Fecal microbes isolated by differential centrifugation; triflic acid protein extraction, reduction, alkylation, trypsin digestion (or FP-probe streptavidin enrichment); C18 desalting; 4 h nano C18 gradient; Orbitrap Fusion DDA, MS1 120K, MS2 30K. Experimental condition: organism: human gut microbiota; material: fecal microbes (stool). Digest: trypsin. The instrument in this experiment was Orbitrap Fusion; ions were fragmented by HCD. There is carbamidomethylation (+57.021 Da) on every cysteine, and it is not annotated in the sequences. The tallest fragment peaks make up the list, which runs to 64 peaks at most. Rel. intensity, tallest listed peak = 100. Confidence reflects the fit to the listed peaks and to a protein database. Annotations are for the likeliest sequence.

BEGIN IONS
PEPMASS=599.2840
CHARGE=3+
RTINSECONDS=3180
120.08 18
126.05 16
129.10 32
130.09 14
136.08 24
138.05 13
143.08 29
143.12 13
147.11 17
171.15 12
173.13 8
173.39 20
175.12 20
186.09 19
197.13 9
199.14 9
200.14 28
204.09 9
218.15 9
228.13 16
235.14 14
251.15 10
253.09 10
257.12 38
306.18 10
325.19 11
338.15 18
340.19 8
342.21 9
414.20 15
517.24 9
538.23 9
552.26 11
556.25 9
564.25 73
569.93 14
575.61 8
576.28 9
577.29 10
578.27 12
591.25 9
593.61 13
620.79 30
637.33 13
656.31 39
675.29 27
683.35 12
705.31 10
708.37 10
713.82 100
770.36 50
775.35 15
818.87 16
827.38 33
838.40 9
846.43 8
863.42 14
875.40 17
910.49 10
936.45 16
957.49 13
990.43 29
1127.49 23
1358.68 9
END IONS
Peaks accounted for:
m/z 143.08: b2
m/z 175.12: y1
m/z 186.09: int AN
m/z 200.14: int NL-CO
m/z 228.13: int NL
m/z 251.15: int IH
m/z 253.09: int HD
m/z 257.12: b3
m/z 338.15: y5++
m/z 414.20: int ANLD
m/z 538.23: y4
m/z 564.25: y9++
m/z 575.61: y15+++
m/z 593.61: parent-NH3+++
m/z 620.79: y10++
m/z 656.31: y11++
m/z 675.29: y5
m/z 705.31: y12-NH3++
m/z 713.82: y12++
m/z 770.36: y13++
m/z 818.87: y14-NH3++
m/z 827.38: y14++
m/z 875.40: y7
m/z 990.43: y8
m/z 1127.49: y9
Ranking:
1) AANLDAIHDTVHEM(diox)AR (probable, 85%)
2) another sequence or form (outside chance, 15%)
Mods: dioxidation on M14
Chemical formula: C73H118N24O27S
Calculated mass: 1794.8319 Da